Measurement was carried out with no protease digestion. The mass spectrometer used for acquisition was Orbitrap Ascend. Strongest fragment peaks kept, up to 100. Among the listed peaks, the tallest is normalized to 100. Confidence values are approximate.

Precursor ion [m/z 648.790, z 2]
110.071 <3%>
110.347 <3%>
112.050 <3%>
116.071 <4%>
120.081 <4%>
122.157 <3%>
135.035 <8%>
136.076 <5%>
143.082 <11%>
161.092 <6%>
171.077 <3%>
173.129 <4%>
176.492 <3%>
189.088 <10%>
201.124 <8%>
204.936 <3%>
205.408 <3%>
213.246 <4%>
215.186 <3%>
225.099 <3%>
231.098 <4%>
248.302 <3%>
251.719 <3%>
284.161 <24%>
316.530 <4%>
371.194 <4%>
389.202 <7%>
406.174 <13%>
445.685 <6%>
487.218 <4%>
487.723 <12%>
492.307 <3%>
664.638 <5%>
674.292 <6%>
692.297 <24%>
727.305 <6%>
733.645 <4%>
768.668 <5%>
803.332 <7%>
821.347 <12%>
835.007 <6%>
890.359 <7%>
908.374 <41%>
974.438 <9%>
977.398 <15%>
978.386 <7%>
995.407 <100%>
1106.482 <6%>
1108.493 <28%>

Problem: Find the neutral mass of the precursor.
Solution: Multiplying (m/z − 1.00728) by 2 gives a neutral mass of 1295.565 Da.

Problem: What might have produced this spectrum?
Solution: STISSEGTQHSY
Estimated confidence: almost certain, 99%
Also possible: nothing close

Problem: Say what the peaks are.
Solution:
y9: 995.407
y8: 908.374
y10: 1108.493
b3-H2O: 284.161
y6: 692.297
y9-H2O: 977.398
y3: 406.174
y7: 821.347
b2: 189.088
int IS: 201.124
y9-NH3: 978.386
y7-H2O: 803.332
y8-H2O: 890.359
b4: 389.202
y6-H2O: 674.292
y8-H2O²⁺: 445.685
a2: 161.092
immonium Y: 136.076
b4-H2O: 371.194
int IS-CO: 173.129
int HS: 225.099
immonium H: 110.071
b2-H2O: 171.077

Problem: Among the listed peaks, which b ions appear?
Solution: b2 and b4.